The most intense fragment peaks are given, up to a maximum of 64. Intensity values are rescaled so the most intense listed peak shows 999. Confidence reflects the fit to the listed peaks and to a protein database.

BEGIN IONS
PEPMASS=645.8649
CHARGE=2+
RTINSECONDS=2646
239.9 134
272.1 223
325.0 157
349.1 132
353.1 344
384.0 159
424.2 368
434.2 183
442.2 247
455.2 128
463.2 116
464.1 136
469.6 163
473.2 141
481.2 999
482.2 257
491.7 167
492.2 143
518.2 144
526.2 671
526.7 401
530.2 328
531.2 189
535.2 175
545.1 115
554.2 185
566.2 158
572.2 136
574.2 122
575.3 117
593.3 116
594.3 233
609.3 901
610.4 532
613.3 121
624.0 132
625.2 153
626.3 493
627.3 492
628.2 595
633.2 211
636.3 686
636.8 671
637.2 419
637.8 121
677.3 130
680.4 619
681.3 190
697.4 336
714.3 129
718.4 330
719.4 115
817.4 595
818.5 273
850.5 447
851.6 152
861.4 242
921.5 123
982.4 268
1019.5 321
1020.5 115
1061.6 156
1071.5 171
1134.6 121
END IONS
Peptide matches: {"[Gln->pyro-Glu]-QQIAGLAPTRPR": "50%", "[Gln->pyro-Glu]-QQLAGLAPTRPR": "50%"}
Precursor neutral mass: 1289.715 Da
Ions assigned for the first candidate: [(272.1, "y2"), (626.3, "y5"), (697.4, "y6"), (434.2, "y8^2+"), (526.2, "y10^2+"), (239.9, "b2"), (353.1, "b3"), (424.2, "b4"), (481.2, "b5"), (594.3, "b6"), (1019.5, "b10"), (921.5, "y9-17"), (463.2, "b5-18"), (464.1, "b5-17"), (636.8, "prec-18^2+"), (482.2, "b5 iso1"), (1020.5, "b10 iso1")]

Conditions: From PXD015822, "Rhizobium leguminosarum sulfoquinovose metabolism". Sample: Rhizobium cf. leguminosarum. Whole-cell lysates in SDS buffer, acetone precipitation, urea/thiourea resuspension, TCEP reduction, chloroacetamide alkylation, overnight trypsin digestion, C18 StageTip cleanup; label-free DDA on LTQ Orbitrap Elite. Sample conditions: material: whole cell lysate; treatment: sulfoquinovose. The protease used was trypsin. Instrument = LTQ Orbitrap Elite; fragmentation = CID. MS2 resolution: low (0.5 m/z tolerance).